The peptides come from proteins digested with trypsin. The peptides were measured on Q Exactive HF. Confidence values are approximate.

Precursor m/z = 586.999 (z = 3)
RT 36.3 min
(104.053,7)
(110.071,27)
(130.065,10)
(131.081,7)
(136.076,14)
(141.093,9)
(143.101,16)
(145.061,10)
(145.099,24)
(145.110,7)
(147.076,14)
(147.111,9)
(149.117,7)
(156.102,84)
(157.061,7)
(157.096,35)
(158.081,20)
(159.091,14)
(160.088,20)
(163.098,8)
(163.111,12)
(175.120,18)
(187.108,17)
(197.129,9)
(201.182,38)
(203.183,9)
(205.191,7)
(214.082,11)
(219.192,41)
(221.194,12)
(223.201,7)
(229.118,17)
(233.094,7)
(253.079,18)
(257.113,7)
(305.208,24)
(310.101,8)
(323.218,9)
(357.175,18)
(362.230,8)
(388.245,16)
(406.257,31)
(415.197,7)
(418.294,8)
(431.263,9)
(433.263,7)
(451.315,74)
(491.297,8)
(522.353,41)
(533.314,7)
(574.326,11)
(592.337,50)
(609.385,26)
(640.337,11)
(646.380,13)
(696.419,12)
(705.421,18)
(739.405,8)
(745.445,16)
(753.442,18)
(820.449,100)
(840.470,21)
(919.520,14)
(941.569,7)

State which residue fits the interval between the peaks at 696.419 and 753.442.
The gap is 57.023, which matches glycine (G), residue mass 57.021.

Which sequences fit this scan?
[iTRAQ8plex]-TWIDVSGSSAK[iTRAQ8plex] 0.99

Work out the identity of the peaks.
y1 at 451.315 | y2 at 522.353 | y3 at 609.385 | y4 at 696.419 | y5 at 753.442 | y6 at 840.470 | b1 at 406.257 | b2 at 592.337 | b3 at 705.421 | b4 at 820.449 | b5 at 919.520 | b2-H2O at 574.326 | internal-WID at 415.197 | W immonium at 159.091

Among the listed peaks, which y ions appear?
y1, y2, y3, y4, y5 and y6.

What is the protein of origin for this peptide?
Translocon Sec61/SecY plug domain-containing protein (C7M84_011158, A0A3R7NYQ7), residues 443 to 453; it is shared, with other genes numbering 1.

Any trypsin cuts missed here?
None present.